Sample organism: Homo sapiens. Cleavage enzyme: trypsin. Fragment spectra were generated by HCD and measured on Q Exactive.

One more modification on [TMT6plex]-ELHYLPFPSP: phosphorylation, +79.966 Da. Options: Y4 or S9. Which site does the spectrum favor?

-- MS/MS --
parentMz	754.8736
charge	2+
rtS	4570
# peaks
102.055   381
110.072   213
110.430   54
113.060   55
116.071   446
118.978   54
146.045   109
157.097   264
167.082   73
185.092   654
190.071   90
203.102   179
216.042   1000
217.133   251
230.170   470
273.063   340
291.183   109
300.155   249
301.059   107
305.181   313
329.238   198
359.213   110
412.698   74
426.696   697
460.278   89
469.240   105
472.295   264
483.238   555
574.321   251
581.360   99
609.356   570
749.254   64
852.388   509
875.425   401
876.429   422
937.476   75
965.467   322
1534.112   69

Placement on Y4 fits b5^2 at 483.238, b4 at 852.388 and b5 at 965.467; placement on S9 does not. The site is Y4, and the peptide is written [TMT6plex]-ELHY[Phospho]LPFPSP.

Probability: 99%
Fragment assignments: 102.055 [Imm-E] | 110.072 [Imm-H] | 116.071 [y1] | 185.092 [y2-H2O] | 203.102 [y2] | 216.042 [Imm-Y(ph)] | 230.170 [intact tag] | 300.155 [y3] | 359.213 [b1] | 472.295 [b2] | 483.238 [b5^2] | 581.360 [a3] | 609.356 [b3] | 852.388 [b4] | 937.476 [a5] | 965.467 [b5]